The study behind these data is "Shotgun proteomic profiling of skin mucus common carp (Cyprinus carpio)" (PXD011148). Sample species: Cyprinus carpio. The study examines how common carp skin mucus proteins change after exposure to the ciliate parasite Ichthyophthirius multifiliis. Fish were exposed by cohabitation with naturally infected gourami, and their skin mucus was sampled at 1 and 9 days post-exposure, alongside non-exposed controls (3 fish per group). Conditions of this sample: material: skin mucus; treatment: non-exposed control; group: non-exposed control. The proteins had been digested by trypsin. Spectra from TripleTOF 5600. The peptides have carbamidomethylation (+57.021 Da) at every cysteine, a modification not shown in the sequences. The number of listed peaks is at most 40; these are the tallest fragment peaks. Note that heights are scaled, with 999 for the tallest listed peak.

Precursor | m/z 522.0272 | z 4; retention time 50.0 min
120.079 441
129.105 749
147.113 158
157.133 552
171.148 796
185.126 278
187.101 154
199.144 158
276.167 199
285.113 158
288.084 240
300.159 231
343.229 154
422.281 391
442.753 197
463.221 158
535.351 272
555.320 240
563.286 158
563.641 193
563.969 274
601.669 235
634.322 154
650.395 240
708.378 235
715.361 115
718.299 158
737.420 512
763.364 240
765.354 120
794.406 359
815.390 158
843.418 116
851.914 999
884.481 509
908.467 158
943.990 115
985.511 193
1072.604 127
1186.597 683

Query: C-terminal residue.
It is lysine (K).

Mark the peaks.
851.914: y(15)++, 171.148: a(2), 1186.597: y(10), 737.420: y(6), 884.481: y(7), 120.079: imm. F, 422.281: y(3), 794.406: y(14)++, 535.351: y(4), 288.084: internal-DGD, 555.320: b(6), 650.395: y(5), 708.378: y(12)++, 300.159: internal-ALD, 442.753: y(7)++, 908.467: y(16)++, 147.113: y(1), 199.144: b(2), 463.221: internal-FSDI, 843.418: y(15)-NH3++, 943.990: y(17)++

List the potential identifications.
VVALDGDTKNSTFSDIFKK
Probability: 99%
Other candidates: none found

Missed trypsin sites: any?
Count: 2. Location: after K9 and K18.